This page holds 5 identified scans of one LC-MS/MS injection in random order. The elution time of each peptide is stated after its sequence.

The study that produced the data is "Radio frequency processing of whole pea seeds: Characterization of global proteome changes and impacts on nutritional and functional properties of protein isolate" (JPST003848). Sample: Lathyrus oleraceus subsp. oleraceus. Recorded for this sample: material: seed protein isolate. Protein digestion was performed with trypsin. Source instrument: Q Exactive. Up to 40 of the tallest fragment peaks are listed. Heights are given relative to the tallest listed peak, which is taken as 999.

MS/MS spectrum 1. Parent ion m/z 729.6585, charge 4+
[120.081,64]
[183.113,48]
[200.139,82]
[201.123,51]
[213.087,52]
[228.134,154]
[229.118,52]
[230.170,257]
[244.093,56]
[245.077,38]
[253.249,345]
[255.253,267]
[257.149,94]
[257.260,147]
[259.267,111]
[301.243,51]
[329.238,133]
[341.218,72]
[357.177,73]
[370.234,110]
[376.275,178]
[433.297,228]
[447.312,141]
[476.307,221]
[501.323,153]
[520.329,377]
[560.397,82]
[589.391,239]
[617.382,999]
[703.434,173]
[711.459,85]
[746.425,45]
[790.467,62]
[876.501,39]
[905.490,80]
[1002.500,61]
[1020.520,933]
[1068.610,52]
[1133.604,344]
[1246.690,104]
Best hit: [+229.1629]-VFLNSDDLLLNLQDLNLEPSGK[+229.1629]
Chance of being right: 0.99
Interpreted peaks: y4 617.382; b7 1020.520; y3 520.329; b8 1133.604; intact tag 230.170; b3 589.391; y2 433.297; b2 476.307; y1 376.275; b4 703.434; internal LN 228.134; b1 329.238; b9 1246.690; internal LN-CO 200.139; b6 905.490; internal LQD 357.177; internal LLN 341.218; Imm-F 120.081; b5 790.467; b7-H2O 1002.500; internal QD 244.093; internal DL 229.118; a1 301.243; internal DL-CO 201.123; y5 746.425
tR = 97.3 min

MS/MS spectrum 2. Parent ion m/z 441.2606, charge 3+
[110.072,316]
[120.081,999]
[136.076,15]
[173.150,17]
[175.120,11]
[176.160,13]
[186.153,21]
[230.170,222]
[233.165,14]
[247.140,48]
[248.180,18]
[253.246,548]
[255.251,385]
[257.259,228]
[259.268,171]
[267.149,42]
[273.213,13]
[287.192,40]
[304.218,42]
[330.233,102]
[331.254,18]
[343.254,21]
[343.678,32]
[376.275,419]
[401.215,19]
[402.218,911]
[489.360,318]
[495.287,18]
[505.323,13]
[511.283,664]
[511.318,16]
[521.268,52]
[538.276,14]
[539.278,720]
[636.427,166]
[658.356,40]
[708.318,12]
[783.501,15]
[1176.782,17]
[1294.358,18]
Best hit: [+229.1629]-GDHFFIK[+229.1629]
Chance of being right: 0.99
Interpreted peaks: Imm-F 120.081; b2 402.218; b3 539.278; a3 511.283; y1 376.275; y2 489.360; Imm-H 110.072; intact tag 230.170; y3 636.427; b3-H2O 521.268; b1 287.192; b4^2 343.678; y4 783.501
tR = 45.2 min

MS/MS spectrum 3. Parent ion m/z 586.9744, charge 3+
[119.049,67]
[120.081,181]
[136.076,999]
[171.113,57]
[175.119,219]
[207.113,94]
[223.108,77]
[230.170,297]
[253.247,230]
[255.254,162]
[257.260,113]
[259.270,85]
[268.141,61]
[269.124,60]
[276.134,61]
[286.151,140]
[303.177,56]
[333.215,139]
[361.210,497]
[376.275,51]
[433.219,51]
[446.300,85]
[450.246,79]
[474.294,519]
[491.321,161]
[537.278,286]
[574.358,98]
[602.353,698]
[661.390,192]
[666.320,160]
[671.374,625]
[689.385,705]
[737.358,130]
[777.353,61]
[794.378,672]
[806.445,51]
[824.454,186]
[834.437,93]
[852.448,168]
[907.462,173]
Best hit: [+229.1629]-MLQSYLGAESFQR
Chance of being right: 0.99
Interpreted peaks: Imm-Y 136.076; b4 689.385; b3 602.353; y7 794.378; b4-H2O 671.374; b2 474.294; b1 361.210; intact tag 230.170; y4 537.278; y1 175.119; a4 661.390; a5 824.454; Imm-F 120.081; y8 907.462; b5 852.448; y5 666.320; y2-NH3 286.151; a1 333.215; y6 737.358; a3 574.358; b5-H2O 834.437; a2 446.300; y3 450.246; internal FQ 276.134; y7-NH3 777.353; internal LG 171.113; y2 303.177; y3-NH3 433.219
tR = 61.1 min

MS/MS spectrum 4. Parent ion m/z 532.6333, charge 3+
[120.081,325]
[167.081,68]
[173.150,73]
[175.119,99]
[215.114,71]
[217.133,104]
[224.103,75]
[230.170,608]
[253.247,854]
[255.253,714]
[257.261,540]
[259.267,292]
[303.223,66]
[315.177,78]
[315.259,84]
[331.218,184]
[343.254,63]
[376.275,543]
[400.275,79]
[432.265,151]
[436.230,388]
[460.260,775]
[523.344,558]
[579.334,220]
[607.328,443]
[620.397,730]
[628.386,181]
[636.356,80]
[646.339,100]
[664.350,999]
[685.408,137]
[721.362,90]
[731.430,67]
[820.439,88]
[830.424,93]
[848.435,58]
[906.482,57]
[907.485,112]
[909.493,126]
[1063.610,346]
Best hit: [+229.1629]-TEFGPSQPFK[+229.1629]
Chance of being right: 0.99
Interpreted peaks: b4 664.350; b2 460.260; y3 620.397; intact tag 230.170; y2 523.344; y1 376.275; b3 607.328; Imm-F 120.081; a3 579.334; b1 331.218; a2 432.265; b4-H2O 646.339; b6-H2O 830.424; a6 820.439; a4 636.356; y4-NH3 731.430; a1 303.223; b6 848.435
tR = 50.9 min

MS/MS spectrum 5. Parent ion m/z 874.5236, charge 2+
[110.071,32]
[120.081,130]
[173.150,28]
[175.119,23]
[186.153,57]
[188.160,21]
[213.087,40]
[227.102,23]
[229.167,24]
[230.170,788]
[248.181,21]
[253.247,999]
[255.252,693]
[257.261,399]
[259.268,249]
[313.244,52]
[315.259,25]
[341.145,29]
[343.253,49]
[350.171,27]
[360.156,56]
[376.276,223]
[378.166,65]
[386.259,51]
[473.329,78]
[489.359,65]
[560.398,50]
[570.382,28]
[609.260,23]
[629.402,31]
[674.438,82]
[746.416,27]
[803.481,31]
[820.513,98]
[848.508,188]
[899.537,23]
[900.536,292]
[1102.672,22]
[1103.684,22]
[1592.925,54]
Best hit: [+42.0106]-TSFLK[+229.1629]PENALK[+229.1629]
Chance of being right: 0.99
Interpreted peaks: intact tag 230.170; y6 900.536; y1 376.276; b5 848.508; Imm-F 120.081; a5 820.513; y4 674.438; b3 378.166; y2 489.359; b3-H2O 360.156; y3 560.398; b2-H2O 213.087; y7^2 629.402; y5 803.481; internal PEN 341.145; a3 350.171
tR = 61.2 min